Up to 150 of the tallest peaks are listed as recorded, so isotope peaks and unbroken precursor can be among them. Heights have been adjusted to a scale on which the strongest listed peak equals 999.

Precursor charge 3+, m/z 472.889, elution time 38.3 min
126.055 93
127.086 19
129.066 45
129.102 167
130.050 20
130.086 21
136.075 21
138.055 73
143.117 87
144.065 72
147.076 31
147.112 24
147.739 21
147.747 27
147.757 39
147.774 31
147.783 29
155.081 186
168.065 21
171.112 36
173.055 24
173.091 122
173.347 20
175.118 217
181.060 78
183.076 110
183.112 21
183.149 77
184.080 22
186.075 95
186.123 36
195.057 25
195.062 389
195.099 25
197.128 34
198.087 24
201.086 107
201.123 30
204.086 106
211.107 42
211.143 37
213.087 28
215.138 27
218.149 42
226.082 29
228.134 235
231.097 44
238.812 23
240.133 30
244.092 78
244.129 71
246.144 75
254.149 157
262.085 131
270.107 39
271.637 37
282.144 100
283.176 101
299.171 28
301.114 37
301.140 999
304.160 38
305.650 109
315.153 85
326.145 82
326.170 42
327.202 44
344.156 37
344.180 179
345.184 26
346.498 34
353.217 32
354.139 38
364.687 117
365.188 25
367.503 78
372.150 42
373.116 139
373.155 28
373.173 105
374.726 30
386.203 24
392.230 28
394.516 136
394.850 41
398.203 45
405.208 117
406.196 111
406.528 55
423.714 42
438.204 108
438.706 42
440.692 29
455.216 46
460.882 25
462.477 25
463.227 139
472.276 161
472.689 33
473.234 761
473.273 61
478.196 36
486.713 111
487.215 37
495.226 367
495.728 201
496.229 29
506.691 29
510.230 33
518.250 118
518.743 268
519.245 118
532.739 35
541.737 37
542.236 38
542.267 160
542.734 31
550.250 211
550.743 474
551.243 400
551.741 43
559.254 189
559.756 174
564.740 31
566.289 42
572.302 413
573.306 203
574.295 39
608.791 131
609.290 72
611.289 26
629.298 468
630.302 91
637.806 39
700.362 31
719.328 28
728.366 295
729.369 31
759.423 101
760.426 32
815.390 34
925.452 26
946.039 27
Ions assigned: 175.118: y1 | 304.160: y2 | 405.208: y3 | 542.267: y4 | 271.637: y4^2 | 629.298: y5 | 315.153: y5^2 | 728.366: y6 | 364.687: y6^2 | 438.204: y7^2 | 495.226: y8^2 | 559.254: y9^2 | 373.173: y9^3 | 608.791: y10^2 | 406.196: y10^3 | 201.086: b2 | 611.289: y5-H2O | 925.452: y8-CH4SO | 463.227: y8-CH4SO^2 | 486.713: y8-NH3^2 | 550.250: y9-H2O^2 | 550.743: y9-NH3^2 | 183.076: b2-H2O | 282.144: b3-H2O | 173.091: a2 | 299.171: int AVQ | 326.145: int SHT | 184.080: b2-H2O+i | 365.188: y6^2+i | 406.528: y10^3+i | 438.706: y7^2+i | 487.215: y8-NH3^2+i | 495.728: y8^2+i | 496.229: y8^2+2i | 551.243: y9-NH3^2+i | 551.741: y9-NH3^2+2i | 559.756: y9^2+i | 609.290: y10^2+i | 630.302: y5+i | 729.369: y6+i
ID: EAVQNM[Oxidation]VSHTER - 0.99
Modifications: oxidation on M6 | Calculated monoisotopic mass: 1415.6463 Da | Cleavages seen: 10 of 11 | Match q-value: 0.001 | Organism: Homo sapiens | Specificity: one end was not made by the enzyme

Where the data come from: The sample was taken from Homo sapiens. Conditions of this sample: material: serum; depletion: top 12 abundant proteins depleted; extract: Jacalin lectin enrichment (T/Tn glycopeptides), high-pH fractionated. Enzyme used for proteolysis: trypsin. Acquired on Orbitrap Fusion with HCD.